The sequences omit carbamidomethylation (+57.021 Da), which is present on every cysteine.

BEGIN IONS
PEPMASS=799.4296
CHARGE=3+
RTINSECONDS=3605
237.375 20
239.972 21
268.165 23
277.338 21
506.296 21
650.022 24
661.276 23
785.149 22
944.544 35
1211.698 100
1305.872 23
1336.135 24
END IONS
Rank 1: QILASDPDITMPVATIEALIER
Chance of being right: 60%
Peak labels:
| m/z | ion |
|---|---|
| 944.544 | y8 |
| 1211.698 | y11 |
| 268.165 | internal PVA |

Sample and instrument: Origin (species): Thermochaetoides thermophila. Recorded for this sample: material: purified mitochondrial complex I. Digestion enzyme: trypsin. The peptide ions were fragmented by HCD; the mass spectrometer was Orbitrap Fusion Lumos.